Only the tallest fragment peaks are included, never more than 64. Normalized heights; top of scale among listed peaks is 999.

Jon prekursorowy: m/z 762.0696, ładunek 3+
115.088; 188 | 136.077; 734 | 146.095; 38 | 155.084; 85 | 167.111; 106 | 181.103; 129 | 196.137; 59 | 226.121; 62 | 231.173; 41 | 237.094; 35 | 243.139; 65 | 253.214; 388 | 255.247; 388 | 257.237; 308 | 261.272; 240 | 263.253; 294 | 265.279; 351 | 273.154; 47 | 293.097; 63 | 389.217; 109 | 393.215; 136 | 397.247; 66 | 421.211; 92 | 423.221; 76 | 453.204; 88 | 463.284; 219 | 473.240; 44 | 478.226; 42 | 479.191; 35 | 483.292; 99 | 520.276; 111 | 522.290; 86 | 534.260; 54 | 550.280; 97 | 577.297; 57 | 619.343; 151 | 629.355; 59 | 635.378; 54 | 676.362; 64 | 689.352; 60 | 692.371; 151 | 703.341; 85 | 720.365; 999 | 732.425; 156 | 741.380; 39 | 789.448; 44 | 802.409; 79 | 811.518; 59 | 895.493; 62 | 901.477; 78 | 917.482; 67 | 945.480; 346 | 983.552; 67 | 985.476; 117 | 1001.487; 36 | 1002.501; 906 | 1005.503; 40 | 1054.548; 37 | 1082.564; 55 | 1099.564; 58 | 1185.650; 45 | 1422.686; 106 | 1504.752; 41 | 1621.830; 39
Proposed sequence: [TMTpro]-TGPC[Carbamidomethyl]PQGPPPEVVIYQQL, probable
Molecular formula: C97[13C]7H163N23[15N]2O30S; Monoisotopic mass: 2283.1894 Da; Share of listed intensity explained: 48%; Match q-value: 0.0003; From protein: Prostaglandin reductase 1 (Ptgr1, A0A8C2LI73); Protein positions: 248-265; Precursor neutral mass: 2283.187 Da
Assigned peaks: immonium Y (136.08), internal-PPPE (421.21), internal-PPEV (423.22), b2 (463.28), internal-PPPEV (520.28), internal-PPEVV (522.29), y4-NH3 (534.26), internal-PPPEVV (619.34), internal-PPEVVI (635.38), a4 (692.37), b4 (720.37), a6 (917.48), b6 (945.48), b7-NH3 (985.48), b7 (1002.50), b8 (1099.56), y10 (1185.65), b11 (1422.69), b12-NH3 (1504.75)

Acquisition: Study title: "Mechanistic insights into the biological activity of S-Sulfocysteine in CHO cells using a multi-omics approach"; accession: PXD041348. Species: Cricetulus griseus. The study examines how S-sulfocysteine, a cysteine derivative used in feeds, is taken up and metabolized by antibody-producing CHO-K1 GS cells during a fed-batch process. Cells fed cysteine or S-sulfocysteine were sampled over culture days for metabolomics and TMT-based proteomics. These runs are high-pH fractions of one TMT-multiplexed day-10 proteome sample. Recorded for this sample: run type: fraction series; strain: CHO-K1 GS; material: cells; extract: tryptic peptides, high pH reversed-phase fraction; fraction: fraction 2. Enzymatic digestion was performed using trypsin. Measured on timsTOF Pro.